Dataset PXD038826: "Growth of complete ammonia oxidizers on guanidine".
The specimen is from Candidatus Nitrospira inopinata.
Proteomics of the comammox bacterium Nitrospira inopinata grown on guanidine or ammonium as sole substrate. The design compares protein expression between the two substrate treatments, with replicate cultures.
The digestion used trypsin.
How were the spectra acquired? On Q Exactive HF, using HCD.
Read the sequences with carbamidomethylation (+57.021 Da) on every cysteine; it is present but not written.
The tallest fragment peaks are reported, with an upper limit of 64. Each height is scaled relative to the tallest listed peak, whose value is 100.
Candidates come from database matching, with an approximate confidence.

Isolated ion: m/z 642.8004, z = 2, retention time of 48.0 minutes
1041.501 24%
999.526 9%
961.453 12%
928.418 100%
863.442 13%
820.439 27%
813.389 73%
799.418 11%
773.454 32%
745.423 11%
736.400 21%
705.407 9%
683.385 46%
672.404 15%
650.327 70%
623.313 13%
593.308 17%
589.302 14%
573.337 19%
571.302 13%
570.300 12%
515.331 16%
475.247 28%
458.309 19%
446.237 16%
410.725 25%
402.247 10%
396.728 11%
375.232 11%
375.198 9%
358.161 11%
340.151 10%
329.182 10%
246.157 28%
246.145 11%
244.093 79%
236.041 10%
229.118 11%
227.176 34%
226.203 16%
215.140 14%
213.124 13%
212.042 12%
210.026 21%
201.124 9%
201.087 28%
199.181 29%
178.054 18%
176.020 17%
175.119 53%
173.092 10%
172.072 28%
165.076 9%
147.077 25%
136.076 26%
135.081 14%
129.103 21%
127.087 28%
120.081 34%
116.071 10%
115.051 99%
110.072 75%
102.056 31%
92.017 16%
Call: (carb)-AEIDYGFAEAR
Certainty: good, 85%
Competing matches: none
Modified residues: carbamylation on the N-terminus
Precursor mass error: +6.2 ppm
Explained intensity: 48%
Bond coverage: 10 of 10
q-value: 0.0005
Source protein: Small ribosomal subunit protein uS3 (rpsC, A0A0S4KW28)
Taxon: Candidatus Nitrospira
Precursor neutral mass: 1283.586 Da
Stretches of unproven order: none
Peaks accounted for:
imm. E	102.06
b1	115.05
imm. F	120.08
imm. Y	136.08
internal-AE-CO	173.09
y1	175.12
internal-AE	201.09
internal-ID-CO	201.12
internal-ID	229.12
b2	244.09
y2	246.16
a3	329.18
internal-EID-H2O	340.15
internal-EID	358.16
y3	375.20
y4	446.24
y5	593.31
y6	650.33
y7	813.39
y8	928.42
y9	1041.50